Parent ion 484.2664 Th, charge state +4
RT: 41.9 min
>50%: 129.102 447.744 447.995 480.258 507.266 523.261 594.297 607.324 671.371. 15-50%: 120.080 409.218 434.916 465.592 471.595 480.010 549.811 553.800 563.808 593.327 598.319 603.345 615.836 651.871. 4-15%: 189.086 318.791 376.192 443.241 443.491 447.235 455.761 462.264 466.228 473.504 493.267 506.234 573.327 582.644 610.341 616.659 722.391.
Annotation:
553.800: y10 2+
610.341: y11 2+
573.327: y15 3+
129.102: y1-H2O
189.086: a2
480.010: precursor-NH3 4+
120.080: Imm-F
480.258: precursor-NH3 4+ isotope
Sequences that fit:
  DTNKKQINVARLDGSFK, tentative
Measured neutral mass: 1933.036 Da
Likely interfering peptide: ATNRRVWELSKANSRF [z=4] - y3 409.218, y4 523.261, y5 594.297, y6 722.391

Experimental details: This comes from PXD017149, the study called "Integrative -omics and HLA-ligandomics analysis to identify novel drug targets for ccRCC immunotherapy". Origin (species): Homo sapiens. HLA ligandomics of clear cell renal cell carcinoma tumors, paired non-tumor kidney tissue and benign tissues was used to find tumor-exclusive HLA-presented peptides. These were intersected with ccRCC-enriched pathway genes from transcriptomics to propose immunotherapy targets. Sample details: material: tumor tissue; clinical group: clear cell renal cell carcinoma; extract: HLA class II peptides (Tü39 and L243 immunoprecipitation). Undigested sample; no protease applied. Instrument = LTQ Orbitrap; fragmentation = HCD.